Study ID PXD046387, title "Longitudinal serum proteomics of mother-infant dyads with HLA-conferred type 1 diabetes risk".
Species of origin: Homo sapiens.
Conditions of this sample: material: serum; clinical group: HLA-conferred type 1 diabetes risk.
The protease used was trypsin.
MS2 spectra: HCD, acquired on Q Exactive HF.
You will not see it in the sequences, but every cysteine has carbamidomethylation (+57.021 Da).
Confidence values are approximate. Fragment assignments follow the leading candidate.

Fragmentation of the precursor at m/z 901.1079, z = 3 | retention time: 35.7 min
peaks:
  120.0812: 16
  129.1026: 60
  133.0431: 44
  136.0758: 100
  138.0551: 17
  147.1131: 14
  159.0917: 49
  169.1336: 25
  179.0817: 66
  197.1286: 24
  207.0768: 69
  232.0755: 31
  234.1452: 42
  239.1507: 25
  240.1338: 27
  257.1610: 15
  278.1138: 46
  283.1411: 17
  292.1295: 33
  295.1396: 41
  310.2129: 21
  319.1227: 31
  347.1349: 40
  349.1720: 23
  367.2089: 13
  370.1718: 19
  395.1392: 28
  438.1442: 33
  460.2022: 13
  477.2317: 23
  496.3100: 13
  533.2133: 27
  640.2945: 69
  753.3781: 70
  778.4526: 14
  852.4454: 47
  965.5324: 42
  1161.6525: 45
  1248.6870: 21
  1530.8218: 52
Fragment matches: y1 +K = 147.1131, y2 +S = 234.1452, y3 +D = 349.1720, y4 +Q = 477.2317, y5 +Y = 640.2945, y6 +I = 753.3781, y7 +V = 852.4454, y8 +L = 965.5324, y10 +PV = 1161.6525, y11 +S = 1248.6870, y14 +PGQ = 1530.8218, b1 +[Carbamyl]-Y = 207.0768, b2 +A = 278.1138, b3 +C = 438.1442, y1-18 = 129.1026, y4-17 = 460.2022, a1 = 179.0817, internal PV-28 = 169.1336, internal PV = 197.1286, internal AC = 232.0755, internal QK = 257.1610, internal PGQ = 283.1411, internal YQ = 292.1295, internal PVL = 310.2129, internal PGQS = 370.1718, imm. C(cam) = 133.0431, imm. Y = 136.0758, imm. W = 159.0917
Peptide: [Carbamyl]-YACWYQQKPGQSPVLVIYQDSK
P(correct): 90%
Modifications: carbamylation on the N-terminus | Molecular formula: C123H181N31O36S | Precursor error: +0.5 ppm | Intensity explained: 79% | Backbone bonds with an ion: 14 of 21 | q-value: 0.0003 | From protein: Immunoglobulin lambda variable 3-1 (IGLV3-1, P01715) | Residues: 50-71 | Protein's organism: Homo sapiens